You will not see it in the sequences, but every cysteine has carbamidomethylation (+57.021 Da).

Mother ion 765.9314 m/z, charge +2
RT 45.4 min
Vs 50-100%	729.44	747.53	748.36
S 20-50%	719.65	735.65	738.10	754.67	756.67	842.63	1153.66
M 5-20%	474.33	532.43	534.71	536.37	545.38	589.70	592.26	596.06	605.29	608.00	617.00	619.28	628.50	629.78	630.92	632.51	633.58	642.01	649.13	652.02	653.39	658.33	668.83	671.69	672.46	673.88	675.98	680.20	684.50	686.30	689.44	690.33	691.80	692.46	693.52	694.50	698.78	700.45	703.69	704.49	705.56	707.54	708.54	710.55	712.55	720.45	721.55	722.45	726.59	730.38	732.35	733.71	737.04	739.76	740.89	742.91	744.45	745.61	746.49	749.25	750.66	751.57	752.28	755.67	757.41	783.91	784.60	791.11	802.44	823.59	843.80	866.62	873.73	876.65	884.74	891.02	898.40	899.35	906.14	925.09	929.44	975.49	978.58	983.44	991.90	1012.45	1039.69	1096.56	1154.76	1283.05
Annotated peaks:
y5 474.33
y6 545.38
y13²⁺ 642.01
y7 658.33
b6 689.44
y14²⁺ 692.46
y8 729.44
y8 isotope 730.38
prec-H2O²⁺ 756.67
b7 802.44
y9 842.63
y9 isotope 843.80
y11-NH3 or b10-H2O 1039.69
b11-H2O 1096.56
y12 1153.66
y12 isotope 1154.76
Top candidate: FTEPTLIALAGGNVK
P(correct): 0.99
Other contenders: -
Mods: none
Chemical formula: C70H115N17O21
Precursor error: +1.9 ppm
Backbone bonds with an ion: 8 of 14
Precursor neutral mass: 1529.848 Da

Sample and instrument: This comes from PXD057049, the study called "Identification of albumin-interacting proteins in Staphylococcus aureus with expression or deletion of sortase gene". In terms of species, the sample is from Staphylococcus aureus. Conditions of this sample: genotype: wild type; treatment: albumin bait; extract: albumin pull-down. Cleaved with trypsin. Acquired on LTQ Orbitrap Elite with CID. The fragment scans are low resolution (about ±0.5 m/z).